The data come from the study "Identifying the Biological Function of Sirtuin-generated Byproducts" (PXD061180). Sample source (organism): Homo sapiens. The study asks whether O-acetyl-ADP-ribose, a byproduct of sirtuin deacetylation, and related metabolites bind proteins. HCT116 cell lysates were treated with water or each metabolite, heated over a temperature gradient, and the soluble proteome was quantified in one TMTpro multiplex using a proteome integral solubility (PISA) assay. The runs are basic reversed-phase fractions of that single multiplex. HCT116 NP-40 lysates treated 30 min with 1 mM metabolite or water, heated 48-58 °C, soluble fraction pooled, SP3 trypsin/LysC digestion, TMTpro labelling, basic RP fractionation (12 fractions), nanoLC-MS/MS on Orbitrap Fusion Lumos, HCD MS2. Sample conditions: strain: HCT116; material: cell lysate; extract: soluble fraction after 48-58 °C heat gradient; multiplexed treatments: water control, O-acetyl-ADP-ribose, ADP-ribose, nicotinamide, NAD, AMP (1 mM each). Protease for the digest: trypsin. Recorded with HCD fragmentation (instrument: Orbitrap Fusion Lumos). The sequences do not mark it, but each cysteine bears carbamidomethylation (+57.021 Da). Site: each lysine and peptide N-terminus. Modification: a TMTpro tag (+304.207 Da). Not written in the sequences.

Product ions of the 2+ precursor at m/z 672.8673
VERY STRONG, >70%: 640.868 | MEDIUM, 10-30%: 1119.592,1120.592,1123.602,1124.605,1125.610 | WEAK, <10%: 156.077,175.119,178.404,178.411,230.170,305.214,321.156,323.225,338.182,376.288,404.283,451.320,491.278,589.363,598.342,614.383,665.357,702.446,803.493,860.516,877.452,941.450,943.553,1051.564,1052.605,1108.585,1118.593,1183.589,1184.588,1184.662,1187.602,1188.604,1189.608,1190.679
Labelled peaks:
m/z 175.119: y1
m/z 305.214: intact tag
m/z 321.156: y2-NH3
m/z 338.182: y2
m/z 376.288: a1
m/z 404.283: b1
m/z 589.363: b3
m/z 640.868: precursor-CH4SO 2+
m/z 702.446: b4
m/z 803.493: b5
m/z 860.516: b6
m/z 877.452: y8-CH4SO
m/z 941.450: y8
m/z 943.553: b7-CH4SO
ID: VGQLTGM(+15.99)YR (fairly high, 90%)
PTMs: oxidation on M7
Share of listed intensity explained: 52%
Backbone bonds with an ion: 7 of 8
Organism: Homo sapiens
Observed mass: 1343.720 Da
Stretches of unproven order: G2-Q3